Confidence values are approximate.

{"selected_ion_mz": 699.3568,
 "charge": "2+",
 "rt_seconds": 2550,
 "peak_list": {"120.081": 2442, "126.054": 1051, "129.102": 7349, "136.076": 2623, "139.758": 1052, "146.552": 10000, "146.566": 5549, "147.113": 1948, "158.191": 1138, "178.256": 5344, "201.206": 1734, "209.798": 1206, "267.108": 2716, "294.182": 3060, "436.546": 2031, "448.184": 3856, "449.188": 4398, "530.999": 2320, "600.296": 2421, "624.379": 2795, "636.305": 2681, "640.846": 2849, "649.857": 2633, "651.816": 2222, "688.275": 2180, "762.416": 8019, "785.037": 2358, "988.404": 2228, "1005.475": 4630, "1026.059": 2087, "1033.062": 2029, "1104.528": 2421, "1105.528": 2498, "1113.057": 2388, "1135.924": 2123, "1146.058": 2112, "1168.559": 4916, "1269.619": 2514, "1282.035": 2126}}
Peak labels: {"y1": 147.11, "y2": 294.18, "y7": 762.42, "y10": 1168.56, "y11": 1269.62, "b5": 636.31, "b9": 1005.48, "b10": 1104.53, "y1-H2O": 129.10, "imm F": 120.08, "imm Y": 136.08, "b10 M+1": 1105.53}
Candidates, best first:
1. KTYNEPGSQVFK (prob. 99%)
Mods: none; Formula: C63H96N16O20; Mass error: +0.3 ppm; Share of listed intensity explained: 38%; Bonds covered: 6 of 11; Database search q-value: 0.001; Protein match: Protein polybromo-1 (PBRM1, Q86U86); Precursor neutral mass: 1396.699 Da; Order not fixed by the main ion series: Y3-E5, P6-Q9

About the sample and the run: Biological source: Homo sapiens. Conditions of this sample: clinical group: acute myeloid leukemia; extract: HLA-bound peptides (immunoprecipitation). The peptides under study were measured in the absence of a protease digestion step. The experiment used HCD for fragmentation.